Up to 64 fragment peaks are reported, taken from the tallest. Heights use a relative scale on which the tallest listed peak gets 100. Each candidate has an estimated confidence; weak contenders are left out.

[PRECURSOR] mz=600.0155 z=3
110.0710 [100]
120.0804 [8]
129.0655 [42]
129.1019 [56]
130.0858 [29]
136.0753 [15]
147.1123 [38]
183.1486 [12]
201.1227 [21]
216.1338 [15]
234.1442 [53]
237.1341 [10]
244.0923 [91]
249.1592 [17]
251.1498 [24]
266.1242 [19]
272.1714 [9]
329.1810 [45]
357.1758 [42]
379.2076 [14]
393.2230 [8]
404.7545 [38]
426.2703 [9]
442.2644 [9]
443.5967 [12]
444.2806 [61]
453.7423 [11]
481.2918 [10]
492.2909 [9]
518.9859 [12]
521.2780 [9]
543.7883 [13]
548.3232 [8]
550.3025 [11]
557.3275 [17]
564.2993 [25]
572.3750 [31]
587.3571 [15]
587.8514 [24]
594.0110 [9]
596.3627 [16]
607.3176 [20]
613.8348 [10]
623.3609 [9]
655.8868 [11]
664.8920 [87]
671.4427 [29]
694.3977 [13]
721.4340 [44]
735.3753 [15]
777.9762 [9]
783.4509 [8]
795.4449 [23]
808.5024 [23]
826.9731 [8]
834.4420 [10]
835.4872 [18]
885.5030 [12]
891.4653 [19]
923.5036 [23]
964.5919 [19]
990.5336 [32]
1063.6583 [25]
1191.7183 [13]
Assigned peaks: 110.0710 [H immonium] | 129.0655 [b2] | 129.1019 [y1-H2O] | 130.0858 [y1-NH3] | 147.1123 [y1] | 201.1227 [internal IS] | 216.1338 [y2-H2O] | 234.1442 [y2] | 237.1341 [internal VH] | 244.0923 [b3] | 251.1498 [internal LH] | 266.1242 [internal HQ] | 329.1810 [a4] | 357.1758 [b4] | 379.2076 [internal LHQ] | 393.2230 [internal VGVH] | 404.7545 [y7^2+] | 426.2703 [y4-H2O] | 444.2806 [y4] | 492.2909 [internal ILHQ] | 518.9859 [y14^3+] | 557.3275 [y15^3+] | 564.2993 [b11^2+] | 572.3750 [y5] | 587.3571 [y11-H2O^2+] | 587.8514 [y11-NH3^2+] | 594.0110 [parent-H2O^3+] | 596.3627 [y11^2+] | 607.3176 [b6] | 613.8348 [b12^2+] | 655.8868 [y12-H2O^2+] | 664.8920 [y12^2+] | 671.4427 [y6] | 721.4340 [y13^2+] | 735.3753 [b7] | 777.9762 [y14^2+] | 808.5024 [y7] | 826.9731 [y15-NH3^2+] | 834.4420 [b8] | 835.4872 [y15^2+] | 891.4653 [b9] | 964.5919 [y9] | 990.5336 [b10] | 1063.6583 [y10] | 1191.7183 [y11]
Candidates, best first:
* GADILHQVGVHVKPISK (confidence 99%)
Formula: C81H136N24O22 | Calculated mass: 1797.0261 Da | Error: -0.8 ppm | Share of listed intensity explained: 84% | Bond coverage: 14 of 16 | Precursor neutral mass: 1797.025 Da | Cleavage: one end was not made by the enzyme | Order taken from the database: G1-A2, P14-I15

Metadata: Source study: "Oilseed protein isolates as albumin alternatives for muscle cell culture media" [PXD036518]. Experimental condition: organism: Brassica napus; material: rapeseed protein isolate; extract: alkaline extraction, acid precipitation, soluble at pH 7.2, ultrafiltration 3 kDa. Proteolytic enzyme: trypsin. The measurements used Orbitrap Exploris 480 as the mass spectrometer and HCD for fragmentation.